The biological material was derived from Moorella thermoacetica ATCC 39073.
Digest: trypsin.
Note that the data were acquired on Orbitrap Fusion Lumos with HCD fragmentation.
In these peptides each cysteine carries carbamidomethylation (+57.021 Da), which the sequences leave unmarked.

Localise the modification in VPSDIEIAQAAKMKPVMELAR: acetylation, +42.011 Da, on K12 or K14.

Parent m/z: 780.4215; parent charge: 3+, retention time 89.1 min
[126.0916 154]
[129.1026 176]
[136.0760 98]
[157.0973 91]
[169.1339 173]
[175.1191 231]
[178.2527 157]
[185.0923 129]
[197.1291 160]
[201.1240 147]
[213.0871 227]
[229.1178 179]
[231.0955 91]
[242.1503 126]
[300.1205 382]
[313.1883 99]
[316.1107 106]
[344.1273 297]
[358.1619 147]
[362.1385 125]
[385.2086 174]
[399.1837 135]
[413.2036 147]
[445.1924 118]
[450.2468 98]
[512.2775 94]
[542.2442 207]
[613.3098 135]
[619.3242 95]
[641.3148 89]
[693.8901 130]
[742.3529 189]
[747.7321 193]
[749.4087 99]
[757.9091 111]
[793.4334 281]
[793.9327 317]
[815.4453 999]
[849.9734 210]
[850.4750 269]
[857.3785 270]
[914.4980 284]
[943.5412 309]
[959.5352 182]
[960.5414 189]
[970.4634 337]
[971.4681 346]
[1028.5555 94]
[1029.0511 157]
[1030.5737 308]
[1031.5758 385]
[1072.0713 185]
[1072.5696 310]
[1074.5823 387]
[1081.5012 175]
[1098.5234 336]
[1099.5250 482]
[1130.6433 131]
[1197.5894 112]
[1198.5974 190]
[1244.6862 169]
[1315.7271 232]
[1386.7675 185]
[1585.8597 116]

For y8 at 943.5412 and y9 at 1074.5823, K12 gives a match and placement on K14 gives none. VPSDIEIAQAAK(ac)MKPVMELAR, with K12 as the site.

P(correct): 0.90
Assignments: y7 815.4453; y9 1074.5823; internal-PSD 300.1205; y14++ M+1 793.9327; y19++ M+1 1072.5696; y8 943.5412; y16++ 914.4980; y14++ 793.4334; y15++ M+1 850.4750; y11 1315.7271; y1 175.1191; y15++ 849.9734; internal-PSDIE 542.2442; y19++ 1072.0713; y12 1386.7675; a2 169.1339; y10 1244.6862; b2 197.1291; y18++ M+1 1029.0511; imm(K(ac)-NH3) 126.0916; internal-PSDI 413.2036; internal-DIE 358.1619; b4 399.1837; y12++ 693.8901; internal-SDIE 445.1924; y14 1585.8597; y13++ 757.9091; y13-NH3++ 749.4087; internal-IAQ 313.1883; y5 619.3242; b5 512.2775; y18++ 1028.5555; b6 641.3148